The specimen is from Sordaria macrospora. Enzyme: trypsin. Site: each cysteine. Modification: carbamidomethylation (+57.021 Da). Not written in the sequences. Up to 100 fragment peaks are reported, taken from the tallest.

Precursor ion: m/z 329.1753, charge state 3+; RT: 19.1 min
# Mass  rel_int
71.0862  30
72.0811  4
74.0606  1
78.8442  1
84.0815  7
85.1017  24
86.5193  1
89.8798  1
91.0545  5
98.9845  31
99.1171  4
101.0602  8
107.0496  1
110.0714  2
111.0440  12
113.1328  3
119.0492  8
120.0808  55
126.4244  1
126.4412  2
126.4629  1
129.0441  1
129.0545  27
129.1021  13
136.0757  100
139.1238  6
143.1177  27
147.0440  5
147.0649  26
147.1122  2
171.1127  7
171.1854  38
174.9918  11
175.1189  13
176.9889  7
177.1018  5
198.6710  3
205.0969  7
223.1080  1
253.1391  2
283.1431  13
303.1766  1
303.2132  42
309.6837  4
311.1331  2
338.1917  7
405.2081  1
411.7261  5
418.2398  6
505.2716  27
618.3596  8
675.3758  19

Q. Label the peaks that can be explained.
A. y1 175.1189, y2 303.2132, y3 418.2398, y4 505.2716, y4++ 253.1391, y5 618.3596, y5++ 309.6837, y6 675.3758, y6++ 338.1917, y7++ 411.7261, a2 283.1431, int GL-CO 143.1177, int GL 171.1127, int FG-CO 177.1018, int FG 205.0969, immonium K-NH3 84.0815, immonium F 120.0808, immonium Y 136.0757

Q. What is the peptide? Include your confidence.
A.
1) YFGLSDKR | 0.99